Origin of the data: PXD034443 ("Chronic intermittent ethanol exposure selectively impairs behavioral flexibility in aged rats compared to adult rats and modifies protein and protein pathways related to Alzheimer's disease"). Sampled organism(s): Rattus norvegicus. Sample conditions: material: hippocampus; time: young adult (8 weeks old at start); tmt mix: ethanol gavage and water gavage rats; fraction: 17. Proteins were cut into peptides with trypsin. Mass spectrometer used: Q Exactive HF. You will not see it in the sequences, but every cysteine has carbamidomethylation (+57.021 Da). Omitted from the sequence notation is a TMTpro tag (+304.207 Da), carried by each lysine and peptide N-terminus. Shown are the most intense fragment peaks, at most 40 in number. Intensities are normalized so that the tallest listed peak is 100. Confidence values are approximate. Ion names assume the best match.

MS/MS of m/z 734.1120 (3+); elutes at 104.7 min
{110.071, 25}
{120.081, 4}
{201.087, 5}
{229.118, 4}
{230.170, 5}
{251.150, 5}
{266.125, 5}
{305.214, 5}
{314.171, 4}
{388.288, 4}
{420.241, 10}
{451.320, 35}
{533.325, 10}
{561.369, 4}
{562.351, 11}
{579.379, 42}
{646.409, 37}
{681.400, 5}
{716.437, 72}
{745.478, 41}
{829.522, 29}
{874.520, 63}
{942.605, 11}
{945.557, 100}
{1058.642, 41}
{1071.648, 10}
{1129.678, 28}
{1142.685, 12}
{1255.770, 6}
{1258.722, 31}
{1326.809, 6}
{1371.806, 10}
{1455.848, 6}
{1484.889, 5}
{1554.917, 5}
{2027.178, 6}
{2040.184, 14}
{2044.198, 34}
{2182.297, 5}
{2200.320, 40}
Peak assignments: 451.320: y1 +K, 579.379: y2 +Q, 716.437: y3 +H, 829.522: y4 +L, 942.605: y5 +I, 1071.648: y6 +E, 1142.685: y7 +A, 1255.770: y8 +L, 1326.809: y9 +A, 1455.848: y10 +E, 1554.917: y11 +V, 420.241: b1 +D, 533.325: b2 +L, 646.409: b3 +L, 745.478: b4 +V, 874.520: b5 +E, 945.557: b6 +A, 1058.642: b7 +L, 1129.678: b8 +A, 1258.722: b9 +E, 1371.806: b10 +I, 1484.889: b11 +L, 561.369: y2-18, 562.351: y2-17, 2200.320: prec, 201.087: int EA, 229.118: int VE, 251.150: int LH, 266.125: int HQ, 314.171: int EAL, 110.071: Imm-H, 305.214: intact tag
Sequence: DLLVEALAEILHQK [99%]
Formula: C88[13C]14H172N20[15N]4O28
Theoretical neutral mass: 2199.3124 Da
Share of listed intensity explained: 90%
Cleavages seen: 13 of 13
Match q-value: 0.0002
Measured neutral mass: 2199.314 Da
Order taken from the database: none